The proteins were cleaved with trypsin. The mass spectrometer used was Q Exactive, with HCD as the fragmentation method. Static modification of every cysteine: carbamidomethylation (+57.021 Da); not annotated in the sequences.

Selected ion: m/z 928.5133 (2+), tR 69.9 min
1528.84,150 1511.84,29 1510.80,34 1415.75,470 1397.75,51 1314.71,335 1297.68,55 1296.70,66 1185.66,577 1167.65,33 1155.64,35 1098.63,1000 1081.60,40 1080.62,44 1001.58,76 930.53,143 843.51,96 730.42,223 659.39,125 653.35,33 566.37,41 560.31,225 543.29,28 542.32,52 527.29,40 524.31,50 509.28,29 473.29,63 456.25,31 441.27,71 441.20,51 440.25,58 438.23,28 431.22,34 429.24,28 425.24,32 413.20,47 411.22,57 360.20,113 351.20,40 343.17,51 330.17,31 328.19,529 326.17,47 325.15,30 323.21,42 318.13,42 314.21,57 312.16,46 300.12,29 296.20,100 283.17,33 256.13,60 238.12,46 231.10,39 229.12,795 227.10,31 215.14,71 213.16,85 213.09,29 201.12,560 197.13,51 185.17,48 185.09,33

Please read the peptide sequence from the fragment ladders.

The neutral mass calculated from the precursor m/z 928.5133 and charge 2+ is 1855.012 Da.

The y ions, taken from the C-terminus, build up from water plus a proton (19.018):
y(n) 360.20: +341.18 = residues left unassigned
y(n) 473.29: +113.09 = L/I
y(n) 560.31: +87.02 = S
y(n) 659.39: +99.08 = V
y(n) 730.42: +71.03 = A
y(n) 843.51: +113.09 = L/I
y(n) 930.53: +87.02 = S
y(n) 1001.58: +71.05 = A
y(n) 1098.63: +97.05 = P
y(n) 1185.66: +87.03 = S
y(n) 1314.71: +129.05 = a mass that would fit E
y(n) 1415.75: +101.04 = T
y(n) 1528.84: +113.09 = L/I
Spacing between the final y ion and MH+: 327.18 = residues left unassigned

Reading from the N-terminal end, the b series starts at a proton (1.007):
b2 229.12: +228.11 = perhaps D + L/I, or E + V, or M + P (order unknown)
b3 328.19: +99.07 = V
b4 441.27: +113.08 = L/I
b5 542.32: +101.05 = T
b(n) 1296.70: +754.38 = residues left unassigned

Result: [228.11]VLT[129.05]SPASLAVSL[341.18], incomplete where a mass is shown. Mass does not tell L from I, so L stands for either.

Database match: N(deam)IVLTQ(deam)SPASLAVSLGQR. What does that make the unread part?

The gap of 228.11 is N(deam)I, calculated 228.111.
The gap of 129.05 is Q(deam), calculated 129.043.
The gap of 341.18 is GQR, calculated 341.181.
Total: 1855.005 Da calculated, 1855.012 Da from the precursor.

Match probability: 98%
Assignments:
| m/z | ion |
|---|---|
| 360.20 | y3 +GQR |
| 473.29 | y4 +L |
| 560.31 | y5 +S |
| 659.39 | y6 +V |
| 730.42 | y7 +A |
| 843.51 | y8 +L |
| 930.53 | y9 +S |
| 1001.58 | y10 +A |
| 1098.63 | y11 +P |
| 1185.66 | y12 +S |
| 1314.71 | y13 +Q(deam) |
| 1415.75 | y14 +T |
| 1528.84 | y15 +L |
| 229.12 | b2 +N(deam)I |
| 328.19 | b3 +V |
| 441.27 | b4 +L |
| 542.32 | b5 +T |
| 1296.70 | b13 |
| 343.17 | y3-NH3 |
| 456.25 | y4-NH3 |
| 543.29 | y5-NH3 |
| 1080.62 | y11-H2O |
| 1081.60 | y11-NH3 |
| 1167.65 | y12-H2O |
| 1297.68 | y13-NH3 |
| 1397.75 | y14-H2O |
| 1510.80 | y15-H2O |
| 524.31 | b5-H2O |
| 653.35 | b6-H2O |
| 201.12 | a2 |
| 185.09 | int(SP) |
| 185.17 | int(IV-CO) |
| 197.13 | int(LT-H2O) |
| 213.09 | int(TQ(deam)-H2O) |
| 213.16 | int(IV) |
| 215.14 | int(LT) |
| 231.10 | int(TQ(deam)) |
| 238.12 | int(SPA-H2O) |
| 256.13 | int(SPA) |
| 296.20 | int(VLT-H2O) |
| 300.12 | int(TQ(deam)S-H2O) |
| 314.21 | int(VLT) |
| 318.13 | int(TQ(deam)S) |
| 431.22 | int(LTQ(deam)S) |
| 440.25 | int(PASLA) |